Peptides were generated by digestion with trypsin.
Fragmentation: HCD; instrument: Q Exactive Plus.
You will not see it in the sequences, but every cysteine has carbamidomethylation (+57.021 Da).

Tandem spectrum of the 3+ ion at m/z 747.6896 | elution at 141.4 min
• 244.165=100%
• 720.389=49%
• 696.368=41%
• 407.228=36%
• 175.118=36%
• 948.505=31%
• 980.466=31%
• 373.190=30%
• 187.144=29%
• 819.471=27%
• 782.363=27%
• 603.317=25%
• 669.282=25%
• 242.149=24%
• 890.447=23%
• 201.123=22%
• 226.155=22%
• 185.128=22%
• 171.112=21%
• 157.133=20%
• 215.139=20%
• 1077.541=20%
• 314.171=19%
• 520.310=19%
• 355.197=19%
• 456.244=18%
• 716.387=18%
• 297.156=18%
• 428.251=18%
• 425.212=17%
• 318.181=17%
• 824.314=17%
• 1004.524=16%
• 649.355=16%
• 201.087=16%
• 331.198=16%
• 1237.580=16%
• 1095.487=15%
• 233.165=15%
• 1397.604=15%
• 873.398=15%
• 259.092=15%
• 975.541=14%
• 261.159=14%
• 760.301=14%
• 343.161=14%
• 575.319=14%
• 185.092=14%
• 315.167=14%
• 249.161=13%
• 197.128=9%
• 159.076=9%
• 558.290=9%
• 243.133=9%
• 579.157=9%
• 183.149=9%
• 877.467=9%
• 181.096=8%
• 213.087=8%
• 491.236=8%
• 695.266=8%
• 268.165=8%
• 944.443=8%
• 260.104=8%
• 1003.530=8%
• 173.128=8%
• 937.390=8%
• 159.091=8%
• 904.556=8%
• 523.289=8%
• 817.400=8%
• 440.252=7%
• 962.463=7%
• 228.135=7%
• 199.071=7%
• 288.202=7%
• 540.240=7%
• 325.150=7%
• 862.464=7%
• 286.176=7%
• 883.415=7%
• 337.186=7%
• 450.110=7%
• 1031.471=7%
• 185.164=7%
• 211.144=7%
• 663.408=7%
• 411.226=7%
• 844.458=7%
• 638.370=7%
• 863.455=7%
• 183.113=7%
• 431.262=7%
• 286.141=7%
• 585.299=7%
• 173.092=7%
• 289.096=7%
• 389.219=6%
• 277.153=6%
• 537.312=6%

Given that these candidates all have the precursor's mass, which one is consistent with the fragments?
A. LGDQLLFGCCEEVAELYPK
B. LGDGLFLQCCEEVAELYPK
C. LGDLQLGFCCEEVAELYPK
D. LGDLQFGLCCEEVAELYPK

Choose B, LGDGLFLQCCEEVAELYPK.

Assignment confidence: 0.99
Ion assignments:
171.112: b2
226.155: y2-H2O
244.165: y2
286.141: b3
314.171: int AEL
315.167: a4
318.181: int GLF
325.150: b4-H2O
343.161: b4
389.219: y3-H2O
407.228: y3
428.251: a5
431.262: int GLFL
450.110: int CCE
456.244: b5
520.310: y4
575.319: a6
579.157: int CCEE
585.299: b6-H2O
603.317: b6
649.355: y5
716.387: b7
720.389: y6
819.471: y7
844.458: b8
948.505: y8
1077.541: y9
1237.580: y10
1397.604: y11